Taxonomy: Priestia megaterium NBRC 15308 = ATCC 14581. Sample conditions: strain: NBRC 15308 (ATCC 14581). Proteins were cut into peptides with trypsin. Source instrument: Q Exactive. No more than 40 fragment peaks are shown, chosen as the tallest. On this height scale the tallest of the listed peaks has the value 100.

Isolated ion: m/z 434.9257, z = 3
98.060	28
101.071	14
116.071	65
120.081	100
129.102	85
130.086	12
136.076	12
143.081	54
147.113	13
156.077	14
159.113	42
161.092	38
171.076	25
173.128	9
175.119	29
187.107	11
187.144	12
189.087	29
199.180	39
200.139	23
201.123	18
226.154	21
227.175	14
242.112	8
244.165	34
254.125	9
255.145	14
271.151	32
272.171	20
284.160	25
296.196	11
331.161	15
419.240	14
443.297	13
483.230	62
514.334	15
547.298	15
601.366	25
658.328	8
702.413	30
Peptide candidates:
* STLLSVTSAAKPK - 99%
Precursor mass error: -0.1 ppm
Backbone bonds with an ion: 5 of 12
Protein match: GTPase Obg (cgtA, A0A0B6AUJ4)
Protein positions: 172-184
Species: Priestia megaterium
Fragment annotation: {"129.102": "y1-H2O", "130.086": "y1-NH3", "147.113": "y1", "161.092": "a2", "171.076": "b2-H2O", "189.087": "b2", "226.154": "y2-H2O", "244.165": "y2", "284.160": "b3-H2O", "331.161": "TSAA internal", "443.297": "y4", "514.334": "y5"}